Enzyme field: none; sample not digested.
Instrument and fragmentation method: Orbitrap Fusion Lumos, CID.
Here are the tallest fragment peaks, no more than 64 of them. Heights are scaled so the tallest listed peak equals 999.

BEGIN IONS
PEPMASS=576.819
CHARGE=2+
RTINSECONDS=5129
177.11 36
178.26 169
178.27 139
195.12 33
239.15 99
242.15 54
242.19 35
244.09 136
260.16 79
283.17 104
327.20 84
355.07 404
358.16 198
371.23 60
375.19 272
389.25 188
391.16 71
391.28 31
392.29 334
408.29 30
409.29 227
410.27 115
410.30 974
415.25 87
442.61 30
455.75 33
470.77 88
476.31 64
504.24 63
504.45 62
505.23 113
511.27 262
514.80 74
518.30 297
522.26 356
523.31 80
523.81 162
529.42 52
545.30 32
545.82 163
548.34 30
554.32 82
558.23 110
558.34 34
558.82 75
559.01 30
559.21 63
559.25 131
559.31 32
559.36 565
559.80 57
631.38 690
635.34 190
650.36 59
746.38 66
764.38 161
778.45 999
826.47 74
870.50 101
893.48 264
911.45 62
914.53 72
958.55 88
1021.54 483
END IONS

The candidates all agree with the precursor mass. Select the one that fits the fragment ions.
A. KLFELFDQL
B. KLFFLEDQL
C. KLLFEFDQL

Answer: A
Matching b and y ions: 14 for A, 10 for B and 10 for C.

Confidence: near certain
Fragment ions: y2-H2O at 242.15 | b2 at 242.19 | internal DQ at 244.09 | y2 at 260.16 | y3-NH3 at 358.16 | y3 at 375.19 | b3 at 389.25 | internal FDQ at 391.16 | y4-H2O at 504.24 | y4-NH3 at 505.23 | b8++ at 511.27 | b4 at 518.30 | y4 at 522.26 | b5 at 631.38 | y5 at 635.34 | y6-H2O at 746.38 | y6 at 764.38 | b6 at 778.45 | b7 at 893.48 | y7 at 911.45 | b8 at 1021.54